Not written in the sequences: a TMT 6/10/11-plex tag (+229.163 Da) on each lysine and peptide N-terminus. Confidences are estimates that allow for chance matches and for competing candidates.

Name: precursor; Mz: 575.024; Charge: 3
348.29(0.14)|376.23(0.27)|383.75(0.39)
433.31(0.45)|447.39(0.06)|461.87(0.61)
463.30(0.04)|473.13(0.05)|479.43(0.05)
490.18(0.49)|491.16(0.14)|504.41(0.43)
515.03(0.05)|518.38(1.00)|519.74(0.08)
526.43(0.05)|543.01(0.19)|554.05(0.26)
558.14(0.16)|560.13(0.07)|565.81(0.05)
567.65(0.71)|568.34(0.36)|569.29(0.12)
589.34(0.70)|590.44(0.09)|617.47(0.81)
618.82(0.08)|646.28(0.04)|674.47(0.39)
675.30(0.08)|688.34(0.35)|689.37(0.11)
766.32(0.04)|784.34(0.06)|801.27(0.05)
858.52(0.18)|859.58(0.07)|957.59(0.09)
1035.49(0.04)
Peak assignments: 376.23 = y1, 490.18 = y2, 589.34 = y3, 688.34 = y4, 858.52 = y6, 957.59 = y7, 479.43 = y7++, 515.03 = y8++, 348.29 = b4++, 766.32 = b5, 383.75 = b5++, 433.31 = b6++, 461.87 = b7++, 1035.49 = b8, 518.38 = b8++, 567.65 = b9++, 617.47 = b10++, 674.47 = b11++, 491.16 = y2 iso1, 590.44 = y3 iso1, 689.37 = y4 iso1, 859.58 = y6 iso1
First choice: VTQHAVGIVVNK
Conf.: 0.99
Matched intensity: 76%; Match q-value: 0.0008; Protein's organism: Homo sapiens; Neutral mass: 1722.050 Da; Peptide ends: one end was not made by the enzyme

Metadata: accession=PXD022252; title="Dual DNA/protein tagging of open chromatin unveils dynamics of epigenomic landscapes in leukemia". Species: Homo sapiens. Sample details: material: nuclear lysate; extract: streptavidin enrichment of biotin-tagged chromatin proteins. Peptides were produced with trypsin as the protease. Measured on LTQ Orbitrap (CID). Low-resolution MS/MS; allow 0.5 m/z on fragment masses.